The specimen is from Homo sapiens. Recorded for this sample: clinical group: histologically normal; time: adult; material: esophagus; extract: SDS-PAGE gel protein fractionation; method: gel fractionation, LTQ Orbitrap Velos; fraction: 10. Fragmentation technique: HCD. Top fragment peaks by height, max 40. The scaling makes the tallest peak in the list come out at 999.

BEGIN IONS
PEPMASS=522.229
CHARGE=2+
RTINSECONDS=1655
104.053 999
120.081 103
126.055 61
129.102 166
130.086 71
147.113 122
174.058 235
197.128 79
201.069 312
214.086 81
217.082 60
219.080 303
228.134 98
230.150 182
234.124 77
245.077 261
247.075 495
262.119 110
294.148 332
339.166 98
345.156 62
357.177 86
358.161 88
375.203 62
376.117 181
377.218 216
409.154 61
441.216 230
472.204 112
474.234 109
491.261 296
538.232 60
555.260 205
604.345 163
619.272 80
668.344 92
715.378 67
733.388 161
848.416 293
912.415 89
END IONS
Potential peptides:
* MDEINFM[Oxidation]K	confident, 99%
PTMs: oxidation on M7
Elemental formula: C44H70N10O15S2
Matched intensity: 84%
Bond coverage: 7 of 7
Protein: Keratin, type II cytoskeletal 5 (KRT5, P13647)
Position in protein: 297-304
Organism: Homo sapiens
Labelled peaks: imm. M (104.053), b2 (247.075), y2 (294.148), a2 (219.080), y4-CH4SO (491.261), y7-CH4SO (848.416), internal DE (245.077), y3 (441.216), y3-CH4SO (377.218), y4 (555.260), y2-CH4SO (230.150), b3 (376.117), y1-H2O (129.102), y5-CH4SO (604.345), y6-CH4SO (733.388), y1 (147.113), internal DEIN (472.204), internal NF (262.119), imm. F (120.081), internal IN (228.134), internal EIN-H2O (339.166), y5 (668.344), y7 (912.415), internal DEI (358.161), internal EIN (357.177), internal NF-CO (234.124), y1-NH3 (130.086), internal INF (375.203), internal NFM[Oxidation] (409.154), internal DE-CO (217.082), y4-NH3 (538.232)